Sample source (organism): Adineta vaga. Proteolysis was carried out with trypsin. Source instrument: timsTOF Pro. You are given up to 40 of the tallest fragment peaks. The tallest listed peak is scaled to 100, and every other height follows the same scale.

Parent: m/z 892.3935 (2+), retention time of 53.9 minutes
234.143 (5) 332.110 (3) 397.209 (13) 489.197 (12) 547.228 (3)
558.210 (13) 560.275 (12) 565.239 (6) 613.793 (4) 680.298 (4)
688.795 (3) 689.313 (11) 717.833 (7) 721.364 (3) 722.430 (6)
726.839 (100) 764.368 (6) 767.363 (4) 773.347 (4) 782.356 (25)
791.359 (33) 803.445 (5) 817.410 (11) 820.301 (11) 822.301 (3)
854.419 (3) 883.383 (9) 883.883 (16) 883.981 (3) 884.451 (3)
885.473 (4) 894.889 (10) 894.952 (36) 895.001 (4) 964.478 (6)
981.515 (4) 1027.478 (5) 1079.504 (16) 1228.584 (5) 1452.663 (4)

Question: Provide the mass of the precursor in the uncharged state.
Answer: From (m/z − 1.00728) × 2 we get 1782.772 Da.

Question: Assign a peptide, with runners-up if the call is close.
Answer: {"SDEPEFDFKEYYSK": "99%"}

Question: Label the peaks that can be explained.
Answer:
ion	m/z
y2	234.14
y3	397.21
y4	560.28
y5	689.31
y6	817.41
y7	964.48
y8	1079.50
y9^2	613.79
y11	1452.66
y11^2	726.84
y12^2	791.36
b3	332.11
b5	558.21
b7	820.30
y11-18^2	717.83
y12-18^2	782.36
precursor-18^2	883.38
precursor-17^2	883.88
internal PEFD	489.20
internal PEFDFK	764.37

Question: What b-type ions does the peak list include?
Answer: b3, b5 and b7.